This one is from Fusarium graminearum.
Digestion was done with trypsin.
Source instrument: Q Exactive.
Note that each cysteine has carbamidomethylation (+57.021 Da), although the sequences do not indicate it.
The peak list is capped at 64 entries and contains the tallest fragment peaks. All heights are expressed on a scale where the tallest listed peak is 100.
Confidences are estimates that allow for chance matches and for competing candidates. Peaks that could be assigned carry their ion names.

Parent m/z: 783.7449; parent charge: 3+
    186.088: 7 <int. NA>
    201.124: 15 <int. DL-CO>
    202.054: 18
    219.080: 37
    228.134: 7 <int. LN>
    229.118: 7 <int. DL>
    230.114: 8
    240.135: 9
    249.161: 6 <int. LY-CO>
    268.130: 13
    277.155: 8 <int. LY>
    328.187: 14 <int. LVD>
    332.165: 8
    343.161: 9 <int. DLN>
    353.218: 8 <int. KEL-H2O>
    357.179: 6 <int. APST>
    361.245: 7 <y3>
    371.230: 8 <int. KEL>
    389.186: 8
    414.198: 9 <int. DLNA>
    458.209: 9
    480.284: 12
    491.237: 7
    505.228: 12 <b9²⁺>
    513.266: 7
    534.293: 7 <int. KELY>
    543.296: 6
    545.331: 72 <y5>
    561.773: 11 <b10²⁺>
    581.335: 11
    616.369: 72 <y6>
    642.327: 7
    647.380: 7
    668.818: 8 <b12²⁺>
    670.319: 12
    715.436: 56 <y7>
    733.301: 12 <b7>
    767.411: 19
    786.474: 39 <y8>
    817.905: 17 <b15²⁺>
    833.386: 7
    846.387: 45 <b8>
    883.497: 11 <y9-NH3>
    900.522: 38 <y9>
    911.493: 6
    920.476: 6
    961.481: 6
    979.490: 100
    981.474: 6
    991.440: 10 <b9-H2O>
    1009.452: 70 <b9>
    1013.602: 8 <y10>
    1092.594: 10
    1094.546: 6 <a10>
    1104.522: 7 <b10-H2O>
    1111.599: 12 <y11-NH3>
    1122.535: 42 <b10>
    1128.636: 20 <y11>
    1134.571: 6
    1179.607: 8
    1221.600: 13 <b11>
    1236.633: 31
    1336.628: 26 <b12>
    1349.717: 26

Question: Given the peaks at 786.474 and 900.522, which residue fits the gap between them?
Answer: Spacing 114.048 -> asparagine (N), residue mass 114.043.

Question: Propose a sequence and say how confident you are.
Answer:
1) DSGSEKELYLVDLNAVAPSTIK (99%)

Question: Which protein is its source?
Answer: Phosphogluconate dehydrogenase NAD-binding putative C-terminal domain-containing protein (FUG_LOCUS477306, A0A2H3G4T7, Gibberella zeae), residues 92 to 113.

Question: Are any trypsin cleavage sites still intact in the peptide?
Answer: The missed-cleavage count is 1, with no cut after K6.